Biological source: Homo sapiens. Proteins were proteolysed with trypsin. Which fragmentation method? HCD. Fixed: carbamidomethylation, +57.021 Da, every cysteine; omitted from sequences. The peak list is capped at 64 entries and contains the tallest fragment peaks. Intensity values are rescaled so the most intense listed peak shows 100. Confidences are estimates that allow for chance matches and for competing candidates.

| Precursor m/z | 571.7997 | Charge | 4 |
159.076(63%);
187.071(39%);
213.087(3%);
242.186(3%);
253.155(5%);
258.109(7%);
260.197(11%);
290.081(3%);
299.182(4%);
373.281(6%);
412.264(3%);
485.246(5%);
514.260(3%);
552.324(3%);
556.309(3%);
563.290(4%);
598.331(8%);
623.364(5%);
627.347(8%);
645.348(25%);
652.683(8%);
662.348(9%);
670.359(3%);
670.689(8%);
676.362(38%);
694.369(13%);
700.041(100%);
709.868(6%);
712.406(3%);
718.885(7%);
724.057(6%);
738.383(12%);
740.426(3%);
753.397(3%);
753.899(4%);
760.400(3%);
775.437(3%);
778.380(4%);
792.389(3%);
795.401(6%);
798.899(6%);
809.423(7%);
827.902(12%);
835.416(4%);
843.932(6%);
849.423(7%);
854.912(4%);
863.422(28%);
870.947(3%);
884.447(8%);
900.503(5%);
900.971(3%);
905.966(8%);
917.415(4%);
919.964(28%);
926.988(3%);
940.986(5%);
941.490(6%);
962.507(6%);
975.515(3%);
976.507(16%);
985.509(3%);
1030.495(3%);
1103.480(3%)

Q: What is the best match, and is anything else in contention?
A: DAAARLPNGEGTRAEICELLK, 99%

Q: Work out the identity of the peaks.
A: 159.076 a2, 187.071 b2, 242.186 y2-18, 258.109 b3, 260.197 y2, 290.081 int(CE), 299.182 int(AAR), 373.281 y3, 412.264 int(AARL), 485.246 b5, 598.331 b6, 645.348 y11^2, 652.683 y17^3, 662.348 y5, 676.362 y18^3, 700.041 y19^3, 709.868 y12^2, 738.383 y13^2, 775.437 y6, 795.401 y14^2, 809.423 b8, 835.416 y15-17^2, 843.932 y15^2, 849.423 b9-17, 975.515 y8

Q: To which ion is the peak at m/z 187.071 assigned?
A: m/z: 187.071 | Ion: b2 | Description: the first 2 residues (DA), charge 1+

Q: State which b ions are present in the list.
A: b2, b3, b5, b6 and b8.

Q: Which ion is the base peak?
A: m/z 700.041 is labelled y19^3, which refers to the last 19 residues (AARLPNGEGTRAEICELLK), charge 3+.